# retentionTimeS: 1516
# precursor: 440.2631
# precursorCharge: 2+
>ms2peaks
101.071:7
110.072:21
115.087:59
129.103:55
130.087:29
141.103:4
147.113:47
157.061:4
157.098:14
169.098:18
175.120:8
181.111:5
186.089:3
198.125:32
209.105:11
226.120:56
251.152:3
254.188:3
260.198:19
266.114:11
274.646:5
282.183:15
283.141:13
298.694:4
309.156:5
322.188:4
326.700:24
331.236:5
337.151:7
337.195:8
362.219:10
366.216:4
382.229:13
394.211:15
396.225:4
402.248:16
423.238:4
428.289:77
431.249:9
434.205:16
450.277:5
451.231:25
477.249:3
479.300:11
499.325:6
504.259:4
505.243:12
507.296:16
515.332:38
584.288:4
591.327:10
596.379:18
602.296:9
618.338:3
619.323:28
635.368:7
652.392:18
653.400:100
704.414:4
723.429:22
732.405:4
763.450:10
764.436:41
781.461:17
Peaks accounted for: y1 (175.12); y3 (402.25); y4 (515.33); y5 (652.39); y5^2 (326.70); y6 (723.43); y6^2 (362.22); b2 (157.10); y5-NH3 (635.37); a2 (129.10); internal AHL (322.19); immonium H (110.07)
Leading candidate: GVAHLLNR [almost certain]
Modifications: none
Molecular formula: C38H66N14O10
Theoretical neutral mass: 878.5086 Da
Error: +3.4 ppm
Share of listed intensity explained: 22%
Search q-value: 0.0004
Protein's organism: Saccharomyces cerevisiae
Observed mass: 878.512 Da
Termini: one end was not made by the enzyme

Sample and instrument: Sample species: Saccharomyces cerevisiae. Recorded for this sample: material: mitochondria; genotype: fmp40 deletion; method: Orbitrap Exploris 480, DDA positive mode. The enzyme used for digestion was trypsin. The peptide ions were fragmented by HCD.